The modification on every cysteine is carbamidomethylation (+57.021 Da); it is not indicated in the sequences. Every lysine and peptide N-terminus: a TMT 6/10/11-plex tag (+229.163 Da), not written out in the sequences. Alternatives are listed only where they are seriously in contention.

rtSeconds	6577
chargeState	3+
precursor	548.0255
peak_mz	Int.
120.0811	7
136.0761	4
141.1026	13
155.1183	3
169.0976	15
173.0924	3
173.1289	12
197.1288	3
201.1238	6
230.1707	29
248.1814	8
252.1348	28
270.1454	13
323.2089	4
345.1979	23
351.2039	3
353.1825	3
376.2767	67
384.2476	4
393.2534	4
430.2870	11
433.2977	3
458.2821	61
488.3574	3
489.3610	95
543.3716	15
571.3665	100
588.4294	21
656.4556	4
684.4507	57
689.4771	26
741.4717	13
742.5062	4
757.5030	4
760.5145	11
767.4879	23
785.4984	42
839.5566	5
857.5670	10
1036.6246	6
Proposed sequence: DLIITPATVLK
Reliability: 99%
Also possible: none found
Mods: only the fixed ones; Precursor mass error: +3.9 ppm; Share of listed intensity explained: 92%; Backbone bonds with an ion: 10 of 10; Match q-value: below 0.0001; Protein match: Branched-chain-amino-acid aminotransferase, cytosolic (Bcat1, P24288); Species: Mus musculus; Neutral mass: 1641.055 Da; Order taken from the database: none
Peak assignments: PA-CO internal (141.1026) | PA internal (169.0976) | AT internal (173.0924) | TV-CO internal (173.1289) | TV internal (201.1238) | tag ion (230.1707) | TPA-H2O internal (252.1348) | TPA internal (270.1454) | b1 (345.1979) | y1 (376.2767) | a2 (430.2870) | y10^3+ (433.2977) | b2 (458.2821) | y2 (489.3610) | a3 (543.3716) | b3 (571.3665) | y3 (588.4294) | a4 (656.4556) | b4 (684.4507) | y4 (689.4771) | y5-H2O (742.5062) | a5 (757.5030) | y5 (760.5145) | b5-H2O (767.4879) | b5 (785.4984) | y6-H2O (839.5566) | y6 (857.5670) | b8-H2O (1036.6246)

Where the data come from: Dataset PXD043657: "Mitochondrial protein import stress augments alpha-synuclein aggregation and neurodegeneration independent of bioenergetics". The sample was obtained from Mus musculus. Sample details: material: spinal cord, Triton X-100 insoluble fraction; extract: 0.5% Triton X-100 insoluble fraction. Digestion was done with trypsin. Spectrometer: Orbitrap Fusion Lumos.